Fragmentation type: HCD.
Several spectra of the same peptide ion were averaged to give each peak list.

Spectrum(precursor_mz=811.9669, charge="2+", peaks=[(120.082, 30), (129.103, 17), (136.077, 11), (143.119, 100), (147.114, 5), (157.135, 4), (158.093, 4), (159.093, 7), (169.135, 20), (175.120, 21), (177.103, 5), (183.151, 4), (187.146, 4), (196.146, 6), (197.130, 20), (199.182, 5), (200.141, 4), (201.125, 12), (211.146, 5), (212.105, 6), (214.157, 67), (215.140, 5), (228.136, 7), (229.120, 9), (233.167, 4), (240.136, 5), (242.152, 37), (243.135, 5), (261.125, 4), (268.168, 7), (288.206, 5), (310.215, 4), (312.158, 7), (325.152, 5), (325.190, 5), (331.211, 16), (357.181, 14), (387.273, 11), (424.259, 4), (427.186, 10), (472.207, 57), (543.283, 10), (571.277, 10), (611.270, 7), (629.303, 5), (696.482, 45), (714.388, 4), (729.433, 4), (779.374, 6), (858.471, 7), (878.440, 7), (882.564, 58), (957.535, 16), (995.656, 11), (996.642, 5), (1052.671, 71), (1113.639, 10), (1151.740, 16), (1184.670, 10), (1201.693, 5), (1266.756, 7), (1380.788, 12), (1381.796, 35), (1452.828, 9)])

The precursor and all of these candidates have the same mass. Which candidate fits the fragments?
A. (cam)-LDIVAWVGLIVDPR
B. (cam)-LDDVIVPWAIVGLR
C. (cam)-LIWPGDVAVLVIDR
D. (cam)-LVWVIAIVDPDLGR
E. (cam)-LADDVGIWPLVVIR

Answer E: (cam)-LADDVGIWPLVVIR. Series b and y, matched ions: 2 for A, 3 for B, 2 for C, 2 for D and 15 for E.

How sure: confident, 99%
Peak assignments:
| m/z | ion |
|---|---|
| 143.12 | a1 |
| 158.09 | y1-NH3 |
| 159.09 | imm. W |
| 175.12 | y1 |
| 183.15 | internal PL-CO |
| 211.15 | internal PL |
| 214.16 | a2 |
| 242.15 | b2 |
| 288.21 | y2 |
| 310.22 | internal PLV |
| 357.18 | b3 |
| 387.27 | y3 |
| 472.21 | b4 |
| 543.28 | a5 |
| 571.28 | b5 |
| 696.48 | y6 |
| 882.56 | y7 |
| 995.66 | y8 |
| 996.64 | y8 isotope |
| 1052.67 | y9 |
| 1151.74 | y10 |
| 1266.76 | y11 |
| 1381.80 | y12 |
| 1452.83 | y13 |